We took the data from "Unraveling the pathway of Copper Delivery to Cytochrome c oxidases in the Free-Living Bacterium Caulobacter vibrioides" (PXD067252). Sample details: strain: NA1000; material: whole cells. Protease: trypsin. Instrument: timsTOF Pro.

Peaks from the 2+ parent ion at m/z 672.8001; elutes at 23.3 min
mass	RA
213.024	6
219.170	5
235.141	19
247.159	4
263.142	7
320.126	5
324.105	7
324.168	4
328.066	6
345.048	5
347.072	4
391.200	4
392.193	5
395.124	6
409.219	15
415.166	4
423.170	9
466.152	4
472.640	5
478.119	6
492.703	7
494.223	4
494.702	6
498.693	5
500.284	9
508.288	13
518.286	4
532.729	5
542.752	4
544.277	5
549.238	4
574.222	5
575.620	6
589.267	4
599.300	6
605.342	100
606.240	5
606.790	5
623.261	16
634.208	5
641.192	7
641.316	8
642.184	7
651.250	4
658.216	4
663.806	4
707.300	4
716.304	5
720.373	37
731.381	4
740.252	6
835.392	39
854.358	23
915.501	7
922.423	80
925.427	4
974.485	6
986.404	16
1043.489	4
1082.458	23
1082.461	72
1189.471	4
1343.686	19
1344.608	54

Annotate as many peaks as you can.
y3 +YAR = 409.219, y4 +V = 508.288, y5 +P = 605.342, y6 +D = 720.373, y7 +D = 835.392, y8 +S = 922.423, y9 +C(cam) = 1082.458, y10²⁺ +Y = 623.261, b2 +VY = 263.142, b3 +C(cam) = 423.170, b6 +SDD = 740.252, y3-NH3 = 392.193, y9-H2O²⁺ = 532.729, a2 = 235.141

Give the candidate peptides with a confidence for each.
VYC(cam)SDDPVYAR
Confidence: 0.99

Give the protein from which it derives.
Thiazole synthase (thiG, B8GWN0), residues 145 to 155.